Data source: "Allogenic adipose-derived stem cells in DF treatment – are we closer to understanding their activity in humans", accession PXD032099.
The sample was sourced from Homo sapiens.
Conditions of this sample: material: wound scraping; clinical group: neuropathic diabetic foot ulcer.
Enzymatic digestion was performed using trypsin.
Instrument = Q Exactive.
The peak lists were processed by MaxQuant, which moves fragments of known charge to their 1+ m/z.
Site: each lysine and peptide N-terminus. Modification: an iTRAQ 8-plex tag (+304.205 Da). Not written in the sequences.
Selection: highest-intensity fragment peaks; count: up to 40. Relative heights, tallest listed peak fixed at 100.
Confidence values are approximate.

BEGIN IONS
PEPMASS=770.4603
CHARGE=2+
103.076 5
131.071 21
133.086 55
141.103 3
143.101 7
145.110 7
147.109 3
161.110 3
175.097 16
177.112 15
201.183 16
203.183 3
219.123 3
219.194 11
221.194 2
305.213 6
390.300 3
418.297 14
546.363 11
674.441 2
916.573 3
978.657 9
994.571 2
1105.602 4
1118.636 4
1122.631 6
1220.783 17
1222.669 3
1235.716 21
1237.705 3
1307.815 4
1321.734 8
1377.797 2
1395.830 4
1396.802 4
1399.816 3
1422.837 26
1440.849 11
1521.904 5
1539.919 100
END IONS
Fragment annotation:
305.21	intact tag
390.30	a1
418.30	b1
978.66	b3
994.57	y6
1105.60	y7-NH3
1122.63	y7
1220.78	b5
1307.82	b6
1422.84	b7
1539.92	precursor
Peptide call: IQKLESDV
Est. probability: 0.99
Other possibilities: n/a
Modifications: only the fixed ones
Calculated mass: 1538.9129 Da
Error: -4.5 ppm
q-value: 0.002
Source protein: Fibrinogen beta chain (FGB, P02675)
Termini: one end was not made by the enzyme
Order not fixed by the main ion series: L4-E5